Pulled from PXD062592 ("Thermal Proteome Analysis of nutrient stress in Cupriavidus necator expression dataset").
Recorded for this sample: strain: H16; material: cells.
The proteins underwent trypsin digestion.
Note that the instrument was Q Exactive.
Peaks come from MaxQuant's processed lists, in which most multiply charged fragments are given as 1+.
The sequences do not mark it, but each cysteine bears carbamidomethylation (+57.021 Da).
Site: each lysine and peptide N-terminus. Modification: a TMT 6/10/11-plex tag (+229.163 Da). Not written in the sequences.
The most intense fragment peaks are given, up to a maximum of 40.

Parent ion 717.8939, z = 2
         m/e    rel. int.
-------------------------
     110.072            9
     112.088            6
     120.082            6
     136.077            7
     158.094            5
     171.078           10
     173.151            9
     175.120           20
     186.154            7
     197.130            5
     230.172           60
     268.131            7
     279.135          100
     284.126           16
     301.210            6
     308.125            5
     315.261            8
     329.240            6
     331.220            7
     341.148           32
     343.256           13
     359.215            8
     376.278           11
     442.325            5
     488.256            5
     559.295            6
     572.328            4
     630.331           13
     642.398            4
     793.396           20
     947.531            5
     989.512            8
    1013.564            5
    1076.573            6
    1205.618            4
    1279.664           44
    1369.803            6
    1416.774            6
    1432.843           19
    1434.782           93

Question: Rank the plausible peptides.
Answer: EEAAYPVASLR (confidence 0.99)

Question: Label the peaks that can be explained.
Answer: 112.088 -> immonium R-NH3, 136.077 -> immonium Y, 158.094 -> y1-NH3, 175.120 -> y1, 230.172 -> tag ion, 331.220 -> a1, 359.215 -> b1, 488.256 -> b2, 559.295 -> b3, 630.331 -> b4, 642.398 -> y6, 793.396 -> b5, 947.531 -> y9, 989.512 -> b7, 1076.573 -> y10, 1434.782 -> precursor

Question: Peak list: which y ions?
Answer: y1, y6, y9 and y10.